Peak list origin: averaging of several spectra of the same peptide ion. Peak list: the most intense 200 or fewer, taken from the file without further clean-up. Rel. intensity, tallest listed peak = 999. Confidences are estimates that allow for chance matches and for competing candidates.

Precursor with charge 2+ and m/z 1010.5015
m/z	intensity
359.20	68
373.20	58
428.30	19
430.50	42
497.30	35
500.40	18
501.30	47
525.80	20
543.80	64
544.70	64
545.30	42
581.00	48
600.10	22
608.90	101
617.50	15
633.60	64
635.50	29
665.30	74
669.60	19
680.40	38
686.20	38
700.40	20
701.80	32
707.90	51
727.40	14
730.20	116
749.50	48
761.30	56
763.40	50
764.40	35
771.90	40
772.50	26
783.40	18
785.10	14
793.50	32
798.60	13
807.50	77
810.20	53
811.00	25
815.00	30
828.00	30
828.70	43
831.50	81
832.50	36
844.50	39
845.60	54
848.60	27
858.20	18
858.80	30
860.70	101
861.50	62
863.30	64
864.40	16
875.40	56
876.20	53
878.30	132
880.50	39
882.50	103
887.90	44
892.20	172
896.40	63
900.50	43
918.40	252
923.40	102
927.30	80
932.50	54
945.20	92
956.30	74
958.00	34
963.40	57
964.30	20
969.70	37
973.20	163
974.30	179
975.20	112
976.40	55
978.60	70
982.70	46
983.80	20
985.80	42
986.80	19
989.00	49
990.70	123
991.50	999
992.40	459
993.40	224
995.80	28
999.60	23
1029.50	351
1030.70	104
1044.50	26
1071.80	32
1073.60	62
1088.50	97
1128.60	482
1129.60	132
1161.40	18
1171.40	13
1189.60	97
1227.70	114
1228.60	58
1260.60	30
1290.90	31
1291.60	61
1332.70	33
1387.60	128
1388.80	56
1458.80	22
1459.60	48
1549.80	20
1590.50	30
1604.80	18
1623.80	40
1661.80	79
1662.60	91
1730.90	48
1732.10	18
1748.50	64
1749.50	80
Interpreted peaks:
359.20 y3 +SPR
730.20 y6 +WNA
831.50 y7 +T
932.50 y8 +T
1029.50 y9 +P
1128.60 y10 +V
1227.70 y11 +V
1387.60 y12 +C[Carbamidomethyl]
896.40 y15^2 +LYQ
991.50 b8
1088.50 b9 +P
1189.60 b10 +T
945.20 y16-H2O^2
875.40 b7-NH3
1459.60 b12-NH3
1730.90 b15-H2O
832.50 y7 isotope
992.40 b8 isotope
1030.70 y9 isotope
1129.60 y10 isotope
1228.60 y11 isotope
1732.10 b15-H2O isotope
Putative IDs:
  IDLYQC[Carbamidomethyl]VVPTTWNASPR | high
Modified residues: carbamidomethylation on C6; Formula: C90H138N24O27S; Intensity explained: 42%; Bonds covered: 9 of 16; Stretches of unproven order: I1-D2, L3-Q5, W12-A14, S15-R17

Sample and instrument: The sample was sourced from Escherichia coli. Fragmentation technique: CID. Fragments were measured at unit resolution, so match them within 0.5 m/z.